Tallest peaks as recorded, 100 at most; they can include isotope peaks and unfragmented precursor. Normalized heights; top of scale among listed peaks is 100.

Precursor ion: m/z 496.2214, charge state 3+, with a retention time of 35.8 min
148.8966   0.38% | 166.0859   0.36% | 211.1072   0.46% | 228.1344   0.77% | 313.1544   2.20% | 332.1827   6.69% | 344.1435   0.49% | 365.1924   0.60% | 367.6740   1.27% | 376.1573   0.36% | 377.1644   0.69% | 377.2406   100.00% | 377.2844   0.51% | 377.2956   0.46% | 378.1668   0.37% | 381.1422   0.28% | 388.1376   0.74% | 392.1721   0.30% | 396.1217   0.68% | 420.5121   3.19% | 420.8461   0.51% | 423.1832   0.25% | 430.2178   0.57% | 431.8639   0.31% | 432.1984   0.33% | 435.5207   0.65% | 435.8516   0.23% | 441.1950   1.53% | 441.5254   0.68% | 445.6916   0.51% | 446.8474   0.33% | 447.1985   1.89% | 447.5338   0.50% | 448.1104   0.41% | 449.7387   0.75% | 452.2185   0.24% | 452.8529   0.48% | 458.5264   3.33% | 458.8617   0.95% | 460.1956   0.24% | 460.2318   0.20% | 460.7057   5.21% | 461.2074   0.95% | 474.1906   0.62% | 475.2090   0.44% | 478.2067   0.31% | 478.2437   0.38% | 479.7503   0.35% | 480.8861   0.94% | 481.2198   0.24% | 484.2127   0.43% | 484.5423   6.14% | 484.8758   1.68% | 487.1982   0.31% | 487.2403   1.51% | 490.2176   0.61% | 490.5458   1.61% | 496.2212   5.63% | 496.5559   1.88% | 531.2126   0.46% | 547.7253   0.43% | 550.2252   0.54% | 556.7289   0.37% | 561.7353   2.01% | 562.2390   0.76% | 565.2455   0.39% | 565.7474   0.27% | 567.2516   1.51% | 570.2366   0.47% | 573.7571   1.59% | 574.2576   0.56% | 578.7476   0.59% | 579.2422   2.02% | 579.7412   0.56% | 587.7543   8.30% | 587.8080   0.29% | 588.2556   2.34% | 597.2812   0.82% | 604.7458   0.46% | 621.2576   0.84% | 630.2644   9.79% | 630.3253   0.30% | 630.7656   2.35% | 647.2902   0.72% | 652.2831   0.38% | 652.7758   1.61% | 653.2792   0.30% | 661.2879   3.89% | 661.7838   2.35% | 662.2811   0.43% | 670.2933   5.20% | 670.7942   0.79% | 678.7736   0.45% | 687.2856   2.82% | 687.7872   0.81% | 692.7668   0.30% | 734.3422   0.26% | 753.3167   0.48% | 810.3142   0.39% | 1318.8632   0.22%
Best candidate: INHSDGEHFHFF
Estimated probability: 99%
Molecular formula: C69H87N19O19; Monoisotopic mass: 1485.6426 Da; Intensity explained: 34%; Bonds covered: 9 of 11; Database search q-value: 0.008; Protein match: Putative 4Fe-4S ferredoxin iron-sulfur binding domain protein (NVIE_023810, A0A060HU55); Residues: 17-28; Measured neutral mass: 1485.642 Da; Termini: one end was not made by the enzyme; Order taken from the database: S4-D5, F9-H10
Fragment annotation: [(166.0859, "y1"), (211.1072, "b2-NH3"), (228.1344, "b2"), (313.1544, "y2"), (365.1924, "b3"), (367.6740, "y5++"), (377.1644, "b7++"), (420.5121, "y10+++"), (420.8461, "y10+++ 13C"), (432.1984, "y6++"), (445.6916, "b8++"), (458.5264, "y11+++"), (458.8617, "y11+++ 13C"), (460.7057, "y7++"), (461.2074, "y7++ 13C"), (490.2176, "precursor-H2O+++"), (490.5458, "precursor-NH3+++"), (496.2212, "precursor+++"), (496.5559, "precursor+++ 13C"), (550.2252, "b5-NH3"), (561.7353, "y9++"), (562.2390, "y9++ 13C"), (567.2516, "b5"), (578.7476, "b10-H2O++"), (579.2422, "b10-NH3++"), (579.7412, "b10-NH3++ 13C"), (587.7543, "b10++"), (588.2556, "b10++ 13C"), (597.2812, "y4"), (621.2576, "y10-H2O++"), (630.2644, "y10++"), (630.7656, "y10++ 13C"), (652.2831, "b11-H2O++"), (652.7758, "b11-NH3++"), (653.2792, "b11-NH3++ 13C"), (661.2879, "b11++"), (661.7838, "b11++ 13C"), (662.2811, "b11++ 13C2"), (678.7736, "y11-NH3++"), (687.2856, "y11++"), (687.7872, "y11++ 13C"), (734.3422, "y5"), (753.3167, "b7")]

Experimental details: Recorded for this sample: organism: Acanthamoeba castellanii; extract: acid-extracted histones. The protein sample was treated with trypsin for digestion. Data were collected with CID fragmentation on Orbitrap Fusion Lumos.